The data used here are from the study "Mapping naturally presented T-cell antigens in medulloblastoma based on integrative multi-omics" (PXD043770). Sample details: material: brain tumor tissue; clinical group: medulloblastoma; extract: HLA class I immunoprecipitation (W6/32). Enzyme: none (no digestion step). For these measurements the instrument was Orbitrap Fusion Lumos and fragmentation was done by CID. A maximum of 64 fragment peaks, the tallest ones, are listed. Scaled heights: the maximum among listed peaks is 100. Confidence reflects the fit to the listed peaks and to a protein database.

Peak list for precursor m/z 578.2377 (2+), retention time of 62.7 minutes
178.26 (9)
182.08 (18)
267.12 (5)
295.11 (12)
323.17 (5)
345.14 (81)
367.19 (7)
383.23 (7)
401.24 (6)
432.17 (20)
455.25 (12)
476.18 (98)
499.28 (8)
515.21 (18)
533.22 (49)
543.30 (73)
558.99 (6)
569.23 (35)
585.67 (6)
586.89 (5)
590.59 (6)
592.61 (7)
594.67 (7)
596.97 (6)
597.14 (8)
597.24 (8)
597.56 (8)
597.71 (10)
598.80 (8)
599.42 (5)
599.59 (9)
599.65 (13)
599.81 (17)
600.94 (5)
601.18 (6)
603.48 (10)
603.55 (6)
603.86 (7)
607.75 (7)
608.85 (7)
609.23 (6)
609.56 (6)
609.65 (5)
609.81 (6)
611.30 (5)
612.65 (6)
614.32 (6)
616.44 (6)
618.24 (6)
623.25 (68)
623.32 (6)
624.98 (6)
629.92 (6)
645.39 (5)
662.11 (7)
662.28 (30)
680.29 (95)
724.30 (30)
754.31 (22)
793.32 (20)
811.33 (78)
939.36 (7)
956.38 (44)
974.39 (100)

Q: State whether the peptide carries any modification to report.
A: Modifications to report: none.

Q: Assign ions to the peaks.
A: y_1 +Y = 182.08; y_2 +Y = 345.14; y_3 +M = 476.18; y_4 +F = 623.25; y_5 +T = 724.30; b_4 = 432.17; b_5 +T = 533.22; b_6 +F = 680.29; b_7 +M = 811.33; b_8 +Y = 974.39; b_5-H2O = 515.21; b_6-H2O = 662.28; b_7-H2O = 793.32; b_8-H2O = 956.38; precursor-H2O++ = 569.23; MY-CO internal = 267.12; MY internal = 295.11

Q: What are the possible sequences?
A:
1) SSEQTFMYY | 99%

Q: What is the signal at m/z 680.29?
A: The peak at m/z 680.29 belongs to b_6, i.e. the first 6 residues (SSEQTF), charge 1+.

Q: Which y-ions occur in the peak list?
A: y1, y2, y3, y4 and y5.

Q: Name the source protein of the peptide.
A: Ornithine decarboxylase (ODC1, P11926), residues 309 to 317.